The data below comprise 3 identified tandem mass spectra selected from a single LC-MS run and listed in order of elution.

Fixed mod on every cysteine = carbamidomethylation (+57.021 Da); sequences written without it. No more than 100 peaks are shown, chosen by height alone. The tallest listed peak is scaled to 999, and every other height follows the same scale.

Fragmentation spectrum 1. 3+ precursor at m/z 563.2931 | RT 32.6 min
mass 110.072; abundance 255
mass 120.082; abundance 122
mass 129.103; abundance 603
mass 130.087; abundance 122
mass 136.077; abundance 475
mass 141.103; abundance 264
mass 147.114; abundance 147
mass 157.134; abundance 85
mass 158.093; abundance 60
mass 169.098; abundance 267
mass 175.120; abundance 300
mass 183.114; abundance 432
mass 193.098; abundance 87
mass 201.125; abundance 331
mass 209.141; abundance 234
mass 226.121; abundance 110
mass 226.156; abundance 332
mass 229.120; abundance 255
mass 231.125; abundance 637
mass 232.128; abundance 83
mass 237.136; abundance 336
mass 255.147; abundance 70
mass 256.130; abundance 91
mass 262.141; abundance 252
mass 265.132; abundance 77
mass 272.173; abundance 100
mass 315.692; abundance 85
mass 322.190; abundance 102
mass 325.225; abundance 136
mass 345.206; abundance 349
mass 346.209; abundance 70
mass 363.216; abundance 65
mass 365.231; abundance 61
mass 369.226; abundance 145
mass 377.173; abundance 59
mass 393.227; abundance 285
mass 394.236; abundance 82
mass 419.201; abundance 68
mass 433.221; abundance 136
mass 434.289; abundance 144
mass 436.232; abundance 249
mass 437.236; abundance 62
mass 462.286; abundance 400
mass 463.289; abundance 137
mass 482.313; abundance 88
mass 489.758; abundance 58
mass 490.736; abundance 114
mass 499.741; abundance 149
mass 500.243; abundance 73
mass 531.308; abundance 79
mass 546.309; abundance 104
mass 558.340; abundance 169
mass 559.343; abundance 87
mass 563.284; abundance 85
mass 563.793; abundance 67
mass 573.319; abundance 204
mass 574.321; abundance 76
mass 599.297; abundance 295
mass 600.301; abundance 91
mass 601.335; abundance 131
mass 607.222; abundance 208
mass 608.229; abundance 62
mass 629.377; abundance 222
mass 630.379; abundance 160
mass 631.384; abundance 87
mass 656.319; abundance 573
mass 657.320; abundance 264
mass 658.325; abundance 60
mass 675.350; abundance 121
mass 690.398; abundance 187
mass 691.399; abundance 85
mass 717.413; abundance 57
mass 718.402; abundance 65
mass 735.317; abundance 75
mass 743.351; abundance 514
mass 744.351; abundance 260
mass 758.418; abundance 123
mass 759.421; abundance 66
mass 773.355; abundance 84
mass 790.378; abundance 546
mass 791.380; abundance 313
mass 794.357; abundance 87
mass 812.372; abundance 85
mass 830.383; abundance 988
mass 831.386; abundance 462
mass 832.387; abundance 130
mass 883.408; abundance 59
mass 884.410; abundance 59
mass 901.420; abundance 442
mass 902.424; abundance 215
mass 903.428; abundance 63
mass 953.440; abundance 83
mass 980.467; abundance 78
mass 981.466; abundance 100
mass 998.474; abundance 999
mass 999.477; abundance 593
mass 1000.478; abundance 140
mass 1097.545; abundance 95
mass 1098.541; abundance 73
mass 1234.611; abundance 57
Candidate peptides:
* LDPKHVPASSGYNFR, 0.99
Formula: C76H114N22O22
Bond coverage: 12 of 14
Precursor neutral mass: 1686.857 Da
Order taken from the database: L1-D2, P3-K4
Marked peaks: 175.120 is y(1) | 322.190 is y(2) | 436.232 is y(3) | 599.297 is y(4) | 656.319 is y(5) | 743.351 is y(6) | 830.383 is y(7) | 901.420 is y(8) | 998.474 is y(9) | 499.741 is y(9)++ | 1097.545 is y(10) | 1234.611 is y(11) | 229.120 is b(2) | 690.398 is b(6) | 158.093 is y(1)-NH3 | 419.201 is y(3)-NH3 | 812.372 is y(7)-H2O | 883.408 is y(8)-H2O | 980.467 is y(9)-H2O | 490.736 is y(9)-H2O++ | 573.319 is b(5)-H2O | 201.125 is a(2) | 141.103 is int PA-CO | 169.098 is int PA | 209.141 is int HV-CO | 226.156 is int PK | 237.136 is int HV | 256.130 is int PAS | 363.216 is int PKH | 365.231 is int KHV | 462.286 is int PKHV | 630.379 is int PKHVPA | 110.072 is immonium H | 120.082 is immonium F | 136.077 is immonium Y | 437.236 is y(3) M+1 | 463.289 is int PKHV M+1 | 500.243 is y(9)++ M+1 | 574.321 is b(5)-H2O M+1 | 600.301 is y(4) M+1 | 631.384 is int PKHVPA M+1 | 657.320 is y(5) M+1 | 658.325 is y(5) M+2 | 691.399 is b(6) M+1 | 744.351 is y(6) M+1 | 831.386 is y(7) M+1 | 832.387 is y(7) M+2 | 884.410 is y(8)-H2O M+1 | 902.424 is y(8) M+1 | 903.428 is y(8) M+2 | 999.477 is y(9) M+1 | 1000.478 is y(9) M+2 | 1098.541 is y(10) M+1

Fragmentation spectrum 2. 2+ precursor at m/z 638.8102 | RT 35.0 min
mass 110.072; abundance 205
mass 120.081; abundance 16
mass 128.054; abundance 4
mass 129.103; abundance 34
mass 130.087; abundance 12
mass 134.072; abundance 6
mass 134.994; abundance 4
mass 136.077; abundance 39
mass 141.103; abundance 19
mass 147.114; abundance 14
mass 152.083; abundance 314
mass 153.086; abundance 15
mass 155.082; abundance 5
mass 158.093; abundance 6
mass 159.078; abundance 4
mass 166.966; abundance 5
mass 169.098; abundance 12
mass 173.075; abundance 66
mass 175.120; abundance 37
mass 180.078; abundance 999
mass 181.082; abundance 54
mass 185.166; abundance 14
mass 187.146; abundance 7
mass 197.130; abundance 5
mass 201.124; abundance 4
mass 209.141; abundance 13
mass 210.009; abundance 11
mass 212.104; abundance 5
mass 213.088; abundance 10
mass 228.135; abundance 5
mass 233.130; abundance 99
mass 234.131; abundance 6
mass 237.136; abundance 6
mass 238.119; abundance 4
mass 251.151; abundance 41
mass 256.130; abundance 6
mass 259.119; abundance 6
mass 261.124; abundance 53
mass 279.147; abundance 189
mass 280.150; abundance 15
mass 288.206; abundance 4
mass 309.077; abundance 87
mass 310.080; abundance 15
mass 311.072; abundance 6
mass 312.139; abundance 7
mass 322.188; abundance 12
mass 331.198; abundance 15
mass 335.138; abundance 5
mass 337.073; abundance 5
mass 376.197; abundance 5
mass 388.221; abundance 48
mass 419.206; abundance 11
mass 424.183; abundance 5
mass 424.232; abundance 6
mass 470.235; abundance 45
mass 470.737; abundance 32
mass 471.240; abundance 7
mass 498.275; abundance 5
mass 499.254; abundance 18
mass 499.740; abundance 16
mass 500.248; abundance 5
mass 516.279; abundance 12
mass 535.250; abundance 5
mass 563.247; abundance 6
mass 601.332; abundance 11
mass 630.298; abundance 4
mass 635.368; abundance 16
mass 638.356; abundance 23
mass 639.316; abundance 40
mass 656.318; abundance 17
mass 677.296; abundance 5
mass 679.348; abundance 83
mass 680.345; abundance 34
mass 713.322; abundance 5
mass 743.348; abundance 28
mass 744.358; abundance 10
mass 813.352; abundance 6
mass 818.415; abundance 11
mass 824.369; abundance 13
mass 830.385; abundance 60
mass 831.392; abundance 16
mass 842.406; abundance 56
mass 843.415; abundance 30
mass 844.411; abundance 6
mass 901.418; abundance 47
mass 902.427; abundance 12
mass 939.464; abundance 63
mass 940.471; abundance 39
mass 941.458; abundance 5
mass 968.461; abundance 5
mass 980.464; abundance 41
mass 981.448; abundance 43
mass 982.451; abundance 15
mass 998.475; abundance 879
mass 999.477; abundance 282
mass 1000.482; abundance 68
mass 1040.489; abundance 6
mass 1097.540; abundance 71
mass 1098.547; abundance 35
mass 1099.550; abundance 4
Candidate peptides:
* (+42.01)-HVPASSGYNFR, 0.99
Formula: C57H81N17O17
Bond coverage: 8 of 10
Precursor neutral mass: 1275.606 Da
Order taken from the database: G7-N9
Marked peaks: 175.120 is y(1) | 322.188 is y(2) | 656.318 is y(5) | 743.348 is y(6) | 830.385 is y(7) | 901.418 is y(8) | 998.475 is y(9) | 499.740 is y(9)++ | 1097.540 is y(10) | 180.078 is b(1) | 279.147 is b(2) | 376.197 is b(3) | 158.093 is y(1)-NH3 | 419.206 is y(3)-NH3 | 813.352 is y(7)-NH3 | 980.464 is y(9)-H2O | 981.448 is y(9)-NH3 | 152.083 is a(1) | 251.151 is a(2) | 630.298 is parent-NH3++ | 141.103 is int PA-CO | 159.078 is int AS | 169.098 is int PA | 197.130 is int VP | 238.119 is int PAS-H2O | 256.130 is int PAS | 335.138 is int GYN | 563.247 is int PASSGY | 110.072 is immonium H | 120.081 is immonium F | 136.077 is immonium Y | 153.086 is a(1) M+1 | 181.082 is b(1) M+1 | 280.150 is b(2) M+1 | 744.358 is y(6) M+1 | 831.392 is y(7) M+1 | 902.427 is y(8) M+1 | 982.451 is y(9)-NH3 M+1 | 999.477 is y(9) M+1 | 1000.482 is y(9) M+2 | 1098.547 is y(10) M+1 | 1099.550 is y(10) M+2

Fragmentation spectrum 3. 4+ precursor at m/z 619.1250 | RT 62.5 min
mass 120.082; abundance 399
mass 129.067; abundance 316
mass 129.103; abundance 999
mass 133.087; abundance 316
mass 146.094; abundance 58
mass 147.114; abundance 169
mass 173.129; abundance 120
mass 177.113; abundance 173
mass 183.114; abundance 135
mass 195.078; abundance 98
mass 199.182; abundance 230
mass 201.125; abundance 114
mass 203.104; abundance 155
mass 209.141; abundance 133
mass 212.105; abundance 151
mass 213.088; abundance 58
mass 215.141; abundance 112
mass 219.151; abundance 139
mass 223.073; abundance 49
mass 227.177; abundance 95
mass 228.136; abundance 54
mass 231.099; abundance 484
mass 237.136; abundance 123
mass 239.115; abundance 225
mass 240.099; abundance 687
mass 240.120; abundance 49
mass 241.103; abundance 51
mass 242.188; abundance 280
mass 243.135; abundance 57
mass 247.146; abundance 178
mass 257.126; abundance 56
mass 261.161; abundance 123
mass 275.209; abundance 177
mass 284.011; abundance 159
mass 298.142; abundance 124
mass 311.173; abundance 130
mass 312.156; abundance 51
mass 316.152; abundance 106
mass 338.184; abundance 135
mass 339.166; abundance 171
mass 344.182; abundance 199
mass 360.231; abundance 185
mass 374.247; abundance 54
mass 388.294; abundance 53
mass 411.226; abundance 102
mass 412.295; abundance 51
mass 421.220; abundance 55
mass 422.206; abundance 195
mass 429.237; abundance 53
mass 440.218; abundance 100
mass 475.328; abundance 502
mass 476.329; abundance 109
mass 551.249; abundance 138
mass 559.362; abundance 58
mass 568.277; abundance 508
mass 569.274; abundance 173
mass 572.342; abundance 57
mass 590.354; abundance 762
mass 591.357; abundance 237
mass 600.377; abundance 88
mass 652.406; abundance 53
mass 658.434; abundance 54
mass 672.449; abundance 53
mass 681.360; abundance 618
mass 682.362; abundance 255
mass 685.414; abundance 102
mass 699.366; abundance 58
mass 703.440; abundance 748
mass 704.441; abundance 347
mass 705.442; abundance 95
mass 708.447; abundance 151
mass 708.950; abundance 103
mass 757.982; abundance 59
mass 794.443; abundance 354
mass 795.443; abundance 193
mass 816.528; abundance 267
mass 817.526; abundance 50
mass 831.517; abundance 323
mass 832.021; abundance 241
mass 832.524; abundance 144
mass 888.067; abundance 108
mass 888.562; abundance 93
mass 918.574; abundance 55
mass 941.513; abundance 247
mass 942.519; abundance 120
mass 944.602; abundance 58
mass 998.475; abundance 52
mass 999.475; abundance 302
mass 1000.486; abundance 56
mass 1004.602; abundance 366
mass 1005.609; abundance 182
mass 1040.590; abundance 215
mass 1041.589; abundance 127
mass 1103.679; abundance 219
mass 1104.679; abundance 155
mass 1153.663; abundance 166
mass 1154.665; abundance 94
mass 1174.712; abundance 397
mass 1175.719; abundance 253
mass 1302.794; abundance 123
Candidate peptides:
* QQVTEIIFVLKAVSTLIDSLKK, 0.99
Formula: C114H197N27O33
Bond coverage: 17 of 21
Precursor neutral mass: 2472.471 Da
Order taken from the database: V3-E5, S14-T15
Marked peaks: 147.114 is y(1) | 275.209 is y(2) | 388.294 is y(3) | 475.328 is y(4) | 590.354 is y(5) | 703.440 is y(6) | 816.528 is y(7) | 1004.602 is y(9) | 1103.679 is y(10) | 1174.712 is y(11) | 1302.794 is y(12) | 708.447 is y(13)++ | 757.982 is y(14)++ | 831.517 is y(15)++ | 888.067 is y(16)++ | 944.602 is y(17)++ | 257.126 is b(2) | 699.366 is b(6) | 129.103 is y(1)-H2O | 572.342 is y(5)-H2O | 239.115 is b(2)-H2O | 240.099 is b(2)-NH3 | 338.184 is b(3)-H2O | 339.166 is b(3)-NH3 | 440.218 is b(4)-NH3 | 568.277 is b(5)-H2O | 681.360 is b(6)-H2O | 794.443 is b(7)-H2O | 941.513 is b(8)-H2O | 1040.590 is b(9)-H2O | 1153.663 is b(10)-H2O | 173.129 is int VT-CO | 183.114 is int VT-H2O | 199.182 is int II-CO | 201.125 is int VT | 203.104 is int TE-CO | 213.088 is int TE-H2O | 215.141 is int TL | 219.151 is int FV-CO | 227.177 is int II | 228.136 is int QV | 231.099 is int TE | 242.188 is int LK | 243.135 is int EI | 247.146 is int FV | 261.161 is int IF | 298.142 is int IDS-H2O | 316.152 is int IDS | 344.182 is int TEI | 360.231 is int IFV | 374.247 is int IIF | 412.295 is int VLKA | 429.237 is int LIDS | 120.082 is immonium F | 240.120 is b(2)-H2O M+1 | 241.103 is b(2)-NH3 M+1 | 476.329 is y(4) M+1 | 591.357 is y(5) M+1 | 682.362 is b(6)-H2O M+1 | 704.441 is y(6) M+1 | 705.442 is y(6) M+2 | 708.950 is y(13)++ M+1 | 795.443 is b(7)-H2O M+1 | 817.526 is y(7) M+1 | 832.021 is y(15)++ M+1 | 832.524 is y(15)++ M+2 | 888.562 is y(16)++ M+1 | 942.519 is b(8)-H2O M+1 | 1005.609 is y(9) M+1 | 1041.589 is b(9)-H2O M+1 | 1104.679 is y(10) M+1 | 1154.665 is b(10)-H2O M+1 | 1175.719 is y(11) M+1

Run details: Sample source (organism): Homo sapiens. The proteins were cleaved with trypsin. The peptide ions were fragmented by HCD.